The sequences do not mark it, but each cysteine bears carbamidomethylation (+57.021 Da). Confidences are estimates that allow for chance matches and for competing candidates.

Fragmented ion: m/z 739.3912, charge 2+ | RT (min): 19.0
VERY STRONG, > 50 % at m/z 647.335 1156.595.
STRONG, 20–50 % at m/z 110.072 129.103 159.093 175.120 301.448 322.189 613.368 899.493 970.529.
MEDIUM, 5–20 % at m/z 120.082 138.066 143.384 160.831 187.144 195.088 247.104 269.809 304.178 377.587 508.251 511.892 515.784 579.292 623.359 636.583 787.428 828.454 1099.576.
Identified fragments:
175.120: y1+ +R
613.368: y5+
828.454: y7+ +SQ
899.493: y8+ +A
970.529: y9+ +A
1099.576: y10+ +E
1156.595: y11+ +G
647.335: y12++ +H
322.189: b3+ +ALH
508.251: b5+ +GE
579.292: b6+ +A
304.178: b3-H2O+
195.088: internal HG
110.072: imm. H
Assignment: ALHGEAASQPLIDR (confidence 99%)
PTMs: none
Formula: C63H104N20O21
Calculated mass: 1476.7685 Da
Error: -0.4 ppm
Share of listed intensity explained: 67%
Bonds covered: 8 of 13
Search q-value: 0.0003
Protein's organism: Danio rerio
Specificity: one end was not made by the enzyme
Residues the ladder does not order: A1-L2, S8-Q9, P10-D13

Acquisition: The analysed material came from Danio rerio. Conditions of this sample: material: gastrointestinal tract. The proteins had been digested by trypsin. MS/MS on Q Exactive HF, fragmentation by HCD.